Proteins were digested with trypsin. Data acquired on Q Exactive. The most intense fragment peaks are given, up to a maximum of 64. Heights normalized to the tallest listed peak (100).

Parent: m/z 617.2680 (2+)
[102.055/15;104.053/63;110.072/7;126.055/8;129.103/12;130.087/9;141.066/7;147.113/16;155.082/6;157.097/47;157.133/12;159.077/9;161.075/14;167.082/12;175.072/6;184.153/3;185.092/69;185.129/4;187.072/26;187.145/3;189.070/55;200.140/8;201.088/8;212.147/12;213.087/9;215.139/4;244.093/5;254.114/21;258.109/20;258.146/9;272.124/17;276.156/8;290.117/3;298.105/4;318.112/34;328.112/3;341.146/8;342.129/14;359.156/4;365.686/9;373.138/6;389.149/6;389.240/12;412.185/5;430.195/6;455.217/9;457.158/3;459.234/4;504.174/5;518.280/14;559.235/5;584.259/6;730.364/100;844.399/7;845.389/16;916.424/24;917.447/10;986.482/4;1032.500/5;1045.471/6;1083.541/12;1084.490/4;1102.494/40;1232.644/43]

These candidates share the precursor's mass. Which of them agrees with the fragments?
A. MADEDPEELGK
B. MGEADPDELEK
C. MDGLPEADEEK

B - MGEADPDELEK.

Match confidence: 99%
Assignments:
y6	730.364
internal DP-CO	185.092
imm(M)	104.053
b2	189.070
y10	1102.494
b3	318.112
internal GE	187.072
y8	916.424
internal GEA	258.109
y7	845.389
y1	147.113
imm(E)	102.055
a2	161.075
internal PDE	342.129
y4	518.280
y1-H2O	129.103
y3	389.240
internal GE-CO	159.077
internal PDEL	455.217
y2-H2O	258.146
internal DP	213.087
y1-NH3	130.087
y6++	365.686
internal EA	201.088
y2	276.156
internal GEAD	373.138
y9	1045.471
internal PDELE	584.259
b4	389.149
b5	504.174
y10-H2O	1084.490
internal DPDE	457.158
a3	290.117
internal DPD	328.112